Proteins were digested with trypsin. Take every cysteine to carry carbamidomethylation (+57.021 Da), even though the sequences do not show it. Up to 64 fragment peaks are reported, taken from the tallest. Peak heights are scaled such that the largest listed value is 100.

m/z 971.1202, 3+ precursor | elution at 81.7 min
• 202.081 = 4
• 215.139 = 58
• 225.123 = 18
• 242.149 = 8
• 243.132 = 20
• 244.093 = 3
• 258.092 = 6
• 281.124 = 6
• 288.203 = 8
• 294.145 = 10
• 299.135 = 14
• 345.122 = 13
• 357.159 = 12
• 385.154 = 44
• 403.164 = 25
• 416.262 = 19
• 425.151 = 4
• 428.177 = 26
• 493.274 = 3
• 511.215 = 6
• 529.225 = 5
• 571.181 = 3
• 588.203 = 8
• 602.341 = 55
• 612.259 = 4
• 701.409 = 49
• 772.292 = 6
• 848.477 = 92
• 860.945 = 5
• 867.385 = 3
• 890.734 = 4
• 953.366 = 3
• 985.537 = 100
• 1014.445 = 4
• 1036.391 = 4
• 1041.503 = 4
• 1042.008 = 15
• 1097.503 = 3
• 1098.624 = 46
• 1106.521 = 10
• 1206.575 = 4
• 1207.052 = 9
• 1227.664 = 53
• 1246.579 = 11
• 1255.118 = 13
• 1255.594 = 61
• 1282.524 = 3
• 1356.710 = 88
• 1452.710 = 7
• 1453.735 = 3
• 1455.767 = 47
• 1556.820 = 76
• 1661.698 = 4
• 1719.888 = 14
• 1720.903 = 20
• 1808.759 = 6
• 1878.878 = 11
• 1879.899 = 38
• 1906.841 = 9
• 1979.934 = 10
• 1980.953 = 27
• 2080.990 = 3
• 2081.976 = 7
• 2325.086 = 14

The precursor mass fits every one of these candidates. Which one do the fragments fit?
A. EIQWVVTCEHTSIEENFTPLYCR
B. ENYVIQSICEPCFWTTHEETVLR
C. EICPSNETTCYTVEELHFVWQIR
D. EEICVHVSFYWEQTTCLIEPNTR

C, peptide EICPSNETTCYTVEELHFVWQIR.

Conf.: very high
Explained peaks:
y2	288.203
y3	416.262
y4	602.341
y5	701.409
y6	848.477
y7	985.537
y7++	493.274
y8	1098.624
y9	1227.664
y10	1356.710
y11	1455.767
y12	1556.820
y13	1719.888
y14	1879.899
y15	1980.953
y16	2081.976
y16++	1041.503
y18	2325.086
y19++	1206.575
y20++	1255.118
b2	243.132
b3	403.164
y17-NH3++	1097.503
y20-NH3++	1246.579
b2-H2O	225.123
b3-H2O	385.154
a2	215.139
internal SN	202.081
internal QI	242.149
internal NE	244.093
internal CP	258.092
internal PSN-H2O	281.124
internal PSN	299.135
internal CPS	345.122
internal TCY	425.151
internal PSNE	428.177
internal PSNET	529.225
y13 isotope	1720.903